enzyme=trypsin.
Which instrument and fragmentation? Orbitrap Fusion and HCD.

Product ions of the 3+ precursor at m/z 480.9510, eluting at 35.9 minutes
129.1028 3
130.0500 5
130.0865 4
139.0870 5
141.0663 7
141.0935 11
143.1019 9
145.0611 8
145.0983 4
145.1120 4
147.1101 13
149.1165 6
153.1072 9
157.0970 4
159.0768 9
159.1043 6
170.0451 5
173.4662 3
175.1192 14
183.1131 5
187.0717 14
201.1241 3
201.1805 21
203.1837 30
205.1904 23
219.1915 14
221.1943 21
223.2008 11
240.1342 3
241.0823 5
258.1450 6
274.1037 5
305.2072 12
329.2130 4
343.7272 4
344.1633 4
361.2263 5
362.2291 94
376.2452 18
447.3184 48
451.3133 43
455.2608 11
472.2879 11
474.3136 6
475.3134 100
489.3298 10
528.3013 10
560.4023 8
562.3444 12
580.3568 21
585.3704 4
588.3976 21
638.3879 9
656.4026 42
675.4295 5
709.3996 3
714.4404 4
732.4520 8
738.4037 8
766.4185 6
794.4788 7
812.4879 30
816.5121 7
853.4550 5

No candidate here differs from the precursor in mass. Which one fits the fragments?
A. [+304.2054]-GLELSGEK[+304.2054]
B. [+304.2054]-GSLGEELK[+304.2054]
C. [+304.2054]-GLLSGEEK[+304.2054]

Option C, [+304.2054]-GLLSGEEK[+304.2054]. Matches (b and y ions) = 4 for A, 3 for B and 10 for C.

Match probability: 99%
Peak identities: 475.3134 is b2, 362.2291 is b1, 447.3184 is a2, 451.3133 is y1, 588.3976 is b3, 580.3568 is y2, 187.0717 is internal-GE, 562.3444 is y2-H2O, 159.0768 is internal-GE-CO, 560.4023 is a3, 145.0611 is internal-SG, 732.4520 is b5, 766.4185 is y4, 258.1450 is internal-LSG, 675.4295 is b4, 274.1037 is internal-SGE, 853.4550 is y5, 714.4404 is b5-H2O, 709.3996 is y3, 240.1342 is internal-LSG-H2O